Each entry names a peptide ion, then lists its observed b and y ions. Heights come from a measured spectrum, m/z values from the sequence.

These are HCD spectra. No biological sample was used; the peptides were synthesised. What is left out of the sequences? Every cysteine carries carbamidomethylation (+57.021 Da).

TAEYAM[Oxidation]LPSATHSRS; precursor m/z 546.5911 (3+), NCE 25
173.0921,100 <b2+>
243.6246,1 <y4++>
262.1510,1 <y2+>
294.1484,2 <y5++>
302.1347,44 <b3+>
329.6670,1 <y6++>
349.1830,6 <y3+>
373.1830,2 <y7++>
421.7094,55 <y8++>
465.1980,7 <b4+>
478.2514,29 <y9++>
486.2419,7 <y4+>
536.2351,4 <b5+>
551.7691,32 <y10++>
587.2896,81 <y5+>
658.3267,4 <y6+>
668.8193,79 <y12++>
683.2705,3 <b6+>
733.3406,93 <y13++>
745.3588,6 <y7+>
768.8592,12 <y14++>
796.3546,2 <b7+>
842.4115,55 <y8+>
955.4955,8 <y9+>
1102.5310,1 <y10+>

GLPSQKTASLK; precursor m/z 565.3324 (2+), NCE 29
147.1128,5 <y1+>
171.1128,4 <b2+>
431.7533,3 <y8++>
480.2797,100 <y9++>
519.3137,2 <y5+>
536.8217,2 <y10++>
647.4086,3 <y6+>
775.4672,4 <y7+>
862.4993,7 <y8+>
959.5520,18 <y9+>

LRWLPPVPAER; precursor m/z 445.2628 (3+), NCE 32
175.1190,18 <y1+>
236.6293,16 <y4++>
270.1924,4 <b2+>
285.1815,4 <b4++>
304.1616,3 <y2+>
333.7079,23 <b5++>
375.1987,10 <y3+>
382.2343,11 <b6++>
383.2163,3 <y7++>
456.2718,4 <b3+>
472.2514,100 <y4+>
569.3558,66 <b4+>
571.3198,4 <y5+>
666.4086,6 <b5+>
668.3726,14 <y6+>
765.4254,2 <y7+>
862.5298,4 <b7+>

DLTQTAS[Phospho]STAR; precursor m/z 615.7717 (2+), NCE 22
175.1190,13 <y1+>
229.1183,50 <b2+>
246.1561,5 <y2+>
330.1660,37 <b3+>
347.2037,8 <y3+>
451.1924,21 <y8++>
458.2245,16 <b4+>
501.7162,98 <y9++>
559.2722,35 <b5+>
601.2341,44 <y5+>
630.3093,17 <b6+>
672.2712,58 <y6+>
773.3189,100 <y7+>
884.3397,36 <b8+>
901.3775,14 <y8+>
1002.4252,29 <y9+>

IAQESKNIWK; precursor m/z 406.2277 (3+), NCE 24
147.1128,6 <y1+>
185.1284,6 <b2+>
333.1921,6 <y2+>
388.2267,3 <y6++>
452.7480,3 <y7++>
516.7773,14 <y8++>
535.7851,1 <b9++>
552.2958,100 <y9++>
560.3191,4 <y4+>
688.4141,1 <y5+>
771.3995,4 <b7+>
775.4461,5 <y6+>
904.4887,10 <y7+>

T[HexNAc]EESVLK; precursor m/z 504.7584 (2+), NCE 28
147.1128,24 <y1+>
260.1969,66 <y2+>
446.2973,31 <y4+>
575.3399,100 <y5+>
704.3825,21 <y6+>

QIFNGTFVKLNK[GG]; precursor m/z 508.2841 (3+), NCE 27
131.0815,3 <y1++>
242.1499,21 <b2+>
261.1557,41 <y1+>
375.1987,11 <y2+>
431.7609,15 <y6++>
482.2847,15 <y7++>
488.2827,13 <y3+>
503.2613,3 <b4+>
510.7955,20 <y8++>
560.2827,6 <b5+>
567.8170,17 <y9++>
616.3777,44 <y4+>
631.8482,23 <b11++>
641.3511,100 <y10++>
661.3304,8 <b6+>
715.4461,43 <y5+>
808.3988,7 <b7+>
862.5145,40 <y6+>
963.5622,7 <y7+>
1020.5837,15 <y8+>

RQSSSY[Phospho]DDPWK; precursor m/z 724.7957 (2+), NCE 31
147.1128,17 <y1+>
285.1670,6 <b2+>
333.1921,13 <y2+>
372.1990,2 <b3+>
430.2449,72 <y3+>
510.1769,3 <b8++>
545.2719,8 <y4+>
546.2631,2 <b5+>
558.7033,2 <b9++>
904.3196,20 <b7+>
1019.3466,100 <b8+>
1116.3994,7 <b9+>
1164.4246,2 <y9+>
1302.4786,7 <b10+>

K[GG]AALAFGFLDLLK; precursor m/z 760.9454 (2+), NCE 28
147.1128,19 <y1+>
260.1969,20 <y2+>
314.1823,42 <b2+>
373.2809,18 <y3+>
385.2194,56 <b3+>
488.3079,12 <y4+>
498.3035,64 <b4+>
569.3406,45 <b5+>
574.8086,19 <b10++>
601.3920,9 <y5+>
631.3506,5 <b11++>
716.4090,24 <b6+>
748.4603,5 <y6+>
773.4304,6 <b7+>
805.4818,44 <y7+>
920.4988,7 <b8+>
952.5502,60 <y8+>
1023.5873,100 <y9+>
1033.5829,9 <b9+>
1136.6714,64 <y10+>
1148.6099,14 <b10+>
1207.7085,95 <y11+>
1261.6940,18 <b11+>
1278.7456,16 <y12+>
1374.7780,14 <b12+>

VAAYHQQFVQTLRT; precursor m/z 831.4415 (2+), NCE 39
171.1128,100 <b2+>
242.1499,63 <b3+>
276.1666,11 <y2+>
389.2507,14 <y3+>
405.2133,3 <b4+>
490.2984,16 <y4+>
542.2722,16 <b5+>
618.3569,20 <y5+>
629.3386,12 <y10++>
670.3307,7 <b6+>
717.4254,18 <y6+>
798.3893,5 <b7+>
864.4938,27 <y7+>
945.4577,4 <b8+>
992.5524,42 <y8+>
1044.5261,2 <b9+>
1120.6110,54 <y9+>
1257.6698,22 <y10+>
1420.7332,5 <y11+>
1491.7703,3 <y12+>

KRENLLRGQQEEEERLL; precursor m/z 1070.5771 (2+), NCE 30
285.2033,21 <b2+>
401.2871,68 <y3+>
414.2459,26 <b3+>
528.2889,21 <b4+>
530.3297,100 <y4+>
641.3729,5 <b5+>
659.3723,63 <y5+>
788.4149,58 <y6+>
805.9159,11 <b13++>
863.9578,16 <y14++>
870.4372,11 <b14++>
910.5581,26 <b7+>
928.4791,26 <y15++>
948.4877,89 <b15++>
967.5796,11 <b8+>
1005.0298,74 <b16++>
1006.5296,37 <y16++>
1045.5160,16 <y8+>
1223.6968,11 <b10+>
1230.5961,37 <y10+>
1352.7394,16 <b11+>